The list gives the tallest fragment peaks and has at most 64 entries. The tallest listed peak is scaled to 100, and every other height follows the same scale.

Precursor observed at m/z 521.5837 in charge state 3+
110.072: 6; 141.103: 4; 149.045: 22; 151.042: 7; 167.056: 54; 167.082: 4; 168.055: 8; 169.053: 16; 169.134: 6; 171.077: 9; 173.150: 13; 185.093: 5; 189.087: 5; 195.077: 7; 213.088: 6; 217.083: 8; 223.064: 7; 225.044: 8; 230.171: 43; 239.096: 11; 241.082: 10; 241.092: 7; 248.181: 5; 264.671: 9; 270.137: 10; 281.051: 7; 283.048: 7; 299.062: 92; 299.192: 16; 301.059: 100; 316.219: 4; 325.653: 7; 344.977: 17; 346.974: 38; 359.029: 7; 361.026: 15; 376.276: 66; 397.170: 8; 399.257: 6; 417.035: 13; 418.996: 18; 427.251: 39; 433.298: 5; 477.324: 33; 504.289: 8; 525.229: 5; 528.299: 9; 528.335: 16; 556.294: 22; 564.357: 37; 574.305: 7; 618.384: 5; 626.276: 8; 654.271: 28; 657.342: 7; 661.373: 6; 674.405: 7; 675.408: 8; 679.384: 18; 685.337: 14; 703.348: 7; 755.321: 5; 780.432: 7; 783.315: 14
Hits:
1. [TMT6plex]-S[Phospho]QEETDSTK[TMT6plex]: 0.99
PTMs: a TMT 6/10/11-plex tag on the N-terminus, phosphorylation on S1 and a TMT 6/10/11-plex tag on K9 | Elemental formula: C55[13C]8H106N13[15N]2O28P | Mass error: +0.9 ppm | Share of listed intensity explained: 34% | Backbone bonds with an ion: 8 of 8 | Organism: Mus musculus | Residues whose order the peaks leave open: none
Marked peaks: 230.17 = intact tag; 376.28 = y1; 397.17 = b1; 427.25 = b2-H3PO4; 477.32 = y2; 525.23 = b2; 556.29 = b3-H3PO4; 564.36 = y3; 626.28 = a3; 654.27 = b3; 661.37 = y4-H2O; 679.38 = y4; 685.34 = b4-H3PO4; 755.32 = a4; 780.43 = y5; 783.32 = b4

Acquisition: Biological source: Mus musculus. The sample: strain: C57BL/6J; material: pancreatic islets.